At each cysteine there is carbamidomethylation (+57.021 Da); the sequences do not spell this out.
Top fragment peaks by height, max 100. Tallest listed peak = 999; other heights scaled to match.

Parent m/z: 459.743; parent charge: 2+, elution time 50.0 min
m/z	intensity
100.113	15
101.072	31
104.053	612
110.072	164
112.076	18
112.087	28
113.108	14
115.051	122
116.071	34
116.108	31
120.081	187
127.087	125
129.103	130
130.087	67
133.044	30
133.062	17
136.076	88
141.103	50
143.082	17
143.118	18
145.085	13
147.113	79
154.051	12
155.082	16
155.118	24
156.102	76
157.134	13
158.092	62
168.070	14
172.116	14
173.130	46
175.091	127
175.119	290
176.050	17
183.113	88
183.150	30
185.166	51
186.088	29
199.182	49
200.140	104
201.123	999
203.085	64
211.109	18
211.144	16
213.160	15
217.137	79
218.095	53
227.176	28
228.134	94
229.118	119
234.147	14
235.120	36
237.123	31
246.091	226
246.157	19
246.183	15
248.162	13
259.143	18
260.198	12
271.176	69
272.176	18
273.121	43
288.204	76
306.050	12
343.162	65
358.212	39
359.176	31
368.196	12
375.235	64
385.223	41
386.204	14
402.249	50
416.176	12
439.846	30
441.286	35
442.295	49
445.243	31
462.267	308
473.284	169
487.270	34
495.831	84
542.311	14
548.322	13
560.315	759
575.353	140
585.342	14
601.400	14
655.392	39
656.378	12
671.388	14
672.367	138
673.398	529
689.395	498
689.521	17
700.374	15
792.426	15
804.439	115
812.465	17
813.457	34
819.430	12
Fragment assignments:
175.119  y1
288.204  y2
402.249  y3
473.284  y4
560.315  y5
673.398  y6
804.439  y7
115.051  b1
246.091  b2
359.176  b3
158.092  y1-NH3
271.176  y2-NH3
385.223  y3-NH3
542.311  y5-H2O
655.392  y6-H2O
656.378  y6-NH3
218.095  a2
273.121  int SAN
386.204  int LSAN
104.053  Imm-M
112.087  Imm-R-NH3
Peptide: [+43.0058]-AMLSANIR - very high, 99%
PTMs: carbamylation on the N-terminus | Theoretical neutral mass: 917.4753 Da | Matched intensity: 39% | Backbone bonds with an ion: 7 of 7

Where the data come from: The biological source of the sample is Homo sapiens. Experimental condition: material: liver tissue; method: LC-MS/MS, Q Exactive HF. Peptides were fragmented with HCD.